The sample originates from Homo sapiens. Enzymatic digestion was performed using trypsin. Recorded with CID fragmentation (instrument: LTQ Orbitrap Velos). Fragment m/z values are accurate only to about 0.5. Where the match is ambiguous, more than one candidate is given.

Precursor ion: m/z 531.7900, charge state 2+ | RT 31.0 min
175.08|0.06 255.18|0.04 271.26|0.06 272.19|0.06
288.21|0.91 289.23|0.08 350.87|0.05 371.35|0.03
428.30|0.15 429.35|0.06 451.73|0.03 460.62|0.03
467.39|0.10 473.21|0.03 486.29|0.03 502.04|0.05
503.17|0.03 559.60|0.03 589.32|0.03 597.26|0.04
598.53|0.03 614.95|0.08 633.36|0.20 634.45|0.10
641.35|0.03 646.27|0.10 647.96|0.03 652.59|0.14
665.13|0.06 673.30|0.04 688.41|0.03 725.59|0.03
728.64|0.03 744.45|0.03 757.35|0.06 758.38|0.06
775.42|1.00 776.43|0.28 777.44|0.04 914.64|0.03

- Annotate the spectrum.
  175.08 (y1); 288.21 (y2); 467.39 (y8(2+)); 486.29 (b4-H2O); 757.35 (b7-H2O); 775.42 (b7); 776.43 (b7 13C)

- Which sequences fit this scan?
  ERFAGVDIR
Est. probability: 90%
Lower-ranked matches: RMLTSEGLR, 5%

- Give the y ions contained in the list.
  y1, y2 and y8.

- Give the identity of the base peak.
  For m/z 775.42, the assignment is b7: the first 7 residues (ERFAGVD), charge 1+.

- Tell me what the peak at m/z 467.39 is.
  m/z 467.39 is identified as y8(2+), representing the last 8 residues (RFAGVDIR), charge 2+.

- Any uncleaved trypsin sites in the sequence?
  The count is 1, after R2.